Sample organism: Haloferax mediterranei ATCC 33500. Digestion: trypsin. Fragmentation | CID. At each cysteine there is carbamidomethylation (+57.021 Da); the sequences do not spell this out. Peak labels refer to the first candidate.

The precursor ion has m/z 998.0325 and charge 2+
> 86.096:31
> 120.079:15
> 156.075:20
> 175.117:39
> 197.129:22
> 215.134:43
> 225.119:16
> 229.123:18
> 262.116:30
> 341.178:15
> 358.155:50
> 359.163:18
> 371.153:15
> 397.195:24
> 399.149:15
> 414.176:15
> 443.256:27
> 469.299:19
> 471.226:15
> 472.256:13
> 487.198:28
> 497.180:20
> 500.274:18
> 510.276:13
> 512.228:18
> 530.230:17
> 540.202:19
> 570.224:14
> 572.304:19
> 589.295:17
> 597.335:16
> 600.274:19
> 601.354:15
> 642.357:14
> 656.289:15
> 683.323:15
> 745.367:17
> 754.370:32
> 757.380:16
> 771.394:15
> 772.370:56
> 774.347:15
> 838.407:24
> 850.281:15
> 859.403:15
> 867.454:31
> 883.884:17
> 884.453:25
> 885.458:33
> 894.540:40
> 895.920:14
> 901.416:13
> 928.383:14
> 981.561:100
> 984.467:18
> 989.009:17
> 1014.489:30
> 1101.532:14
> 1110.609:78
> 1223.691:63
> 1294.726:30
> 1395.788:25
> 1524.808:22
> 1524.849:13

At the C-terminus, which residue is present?
Residue: arginine (R).

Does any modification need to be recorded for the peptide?
None to report.

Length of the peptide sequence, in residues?
Its length is 18 residues.

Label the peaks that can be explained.
y1	175.12
y4	500.27
y8	894.54
y9	981.56
y10	1110.61
y11	1223.69
y12	1294.73
y13	1395.79
y14	1524.81
b3	358.16
b5	600.27
b7	772.37
b8	885.46
b9	1014.49
b10	1101.53
b2-H2O	225.12
b6-H2O	683.32
b7-H2O	754.37
b8-H2O	867.45
a2	215.13
precursor-H2O 2+	989.01
imm(L/I)	86.10

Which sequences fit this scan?
EIDIETALESPIIADPLR
Est. probability: 0.99
Next best: -

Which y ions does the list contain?
y1, y4, y8, y9, y10, y11, y12, y13 and y14.